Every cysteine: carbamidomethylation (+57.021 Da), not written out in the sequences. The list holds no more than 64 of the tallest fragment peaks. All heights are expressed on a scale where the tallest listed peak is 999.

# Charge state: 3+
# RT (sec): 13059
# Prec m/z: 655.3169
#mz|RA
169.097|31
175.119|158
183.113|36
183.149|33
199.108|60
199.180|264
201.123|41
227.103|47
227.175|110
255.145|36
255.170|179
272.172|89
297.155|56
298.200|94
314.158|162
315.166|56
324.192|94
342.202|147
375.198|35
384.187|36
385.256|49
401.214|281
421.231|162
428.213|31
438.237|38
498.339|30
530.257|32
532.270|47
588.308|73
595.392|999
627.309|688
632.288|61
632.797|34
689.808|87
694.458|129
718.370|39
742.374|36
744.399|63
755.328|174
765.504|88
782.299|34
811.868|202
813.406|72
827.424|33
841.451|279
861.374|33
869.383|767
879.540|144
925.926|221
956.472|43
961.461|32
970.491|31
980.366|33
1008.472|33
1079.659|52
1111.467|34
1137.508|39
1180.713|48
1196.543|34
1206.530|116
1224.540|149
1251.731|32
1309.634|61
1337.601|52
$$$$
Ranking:
- ILDLMDAVDESIPEPER, carrying a sodium ion in place of a proton (+21.982 Da) at an undetermined site, probability 0.90
Assignments:
y1+	175.119
y3+	401.214
y4+	530.257
y5+	627.309
y5++	314.158
y7+	827.424
y8+	956.472
y11++	632.288
y12++	689.808
y13++	755.328
y14++	811.868
y15++	869.383
y16++	925.926
b2+	227.175
b3+	342.202
b9+	1008.472
b10+	1137.508
b11+	1224.540
y3-NH3+	384.187
b3-H2O+	324.192
b11-H2O+	1206.530
a2+	199.180
a11+	1196.543
internal SI-H2O	183.113
internal PE-CO	199.108
internal SI	201.123
internal PE	227.103

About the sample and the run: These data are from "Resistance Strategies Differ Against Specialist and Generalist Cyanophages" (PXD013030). Experimental condition: organism: Synechococcus; treatment: cyanophage infection. Digestion enzyme: trypsin. The instrument in this experiment was Q Exactive; ions were fragmented by HCD.